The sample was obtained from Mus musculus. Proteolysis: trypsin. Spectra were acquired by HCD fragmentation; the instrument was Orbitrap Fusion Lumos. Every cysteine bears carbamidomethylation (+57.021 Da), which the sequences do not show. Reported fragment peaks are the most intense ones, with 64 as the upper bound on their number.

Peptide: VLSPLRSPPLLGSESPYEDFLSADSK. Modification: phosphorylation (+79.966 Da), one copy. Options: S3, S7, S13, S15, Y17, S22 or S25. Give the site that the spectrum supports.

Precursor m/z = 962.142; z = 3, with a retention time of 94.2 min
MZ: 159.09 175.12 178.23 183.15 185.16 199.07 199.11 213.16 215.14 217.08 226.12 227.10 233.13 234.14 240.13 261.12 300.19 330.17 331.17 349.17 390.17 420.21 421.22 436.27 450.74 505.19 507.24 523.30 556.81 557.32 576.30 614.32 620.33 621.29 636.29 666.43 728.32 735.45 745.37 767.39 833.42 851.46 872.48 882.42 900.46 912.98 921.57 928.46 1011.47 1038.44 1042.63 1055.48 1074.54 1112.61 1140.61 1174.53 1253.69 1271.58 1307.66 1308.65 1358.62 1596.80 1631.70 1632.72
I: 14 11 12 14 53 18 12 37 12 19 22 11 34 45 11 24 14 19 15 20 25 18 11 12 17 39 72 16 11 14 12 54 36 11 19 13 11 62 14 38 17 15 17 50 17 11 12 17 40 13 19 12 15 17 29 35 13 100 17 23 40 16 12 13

The location is S7: VLSPLRS(ph)PPLLGSESPYEDFLSADSK. Compatible with b3 at 300.19 and b6 at 666.43: S7. Not compatible: S3. Evidence: b7 at 833.42, b11 at 1253.69 and y15 at 1631.70. Fits S7. Does not fit S13. Take b7 at 833.42, b11 at 1253.69 and y12 at 1358.62: this evidence fits S7 and not S15.

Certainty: 0.98
Identified fragments: a2 (185.16), int. SE-H2O (199.07), b2 (213.16), int. SE (217.08), int. PY-CO (233.13), y2 (234.14), int. PY (261.12), b3 (300.19), y3-H2O (331.17), y3 (349.17), int. PYE (390.17), y4 (420.21), int. PYED (505.19), y5 (507.24), y6 (620.33), y11^2+ (636.29), b6 (666.43), b7-H3PO4 (735.45), y7 (767.39), b7 (833.42), y8 (882.42), b17-H2O^2+ (928.46), y9 (1011.47), b10-H3PO4 (1042.63), b10 (1140.61), y10 (1174.53), b11 (1253.69), y11 (1271.58), y12 (1358.62), b15-NH3 (1596.80), y15 (1631.70)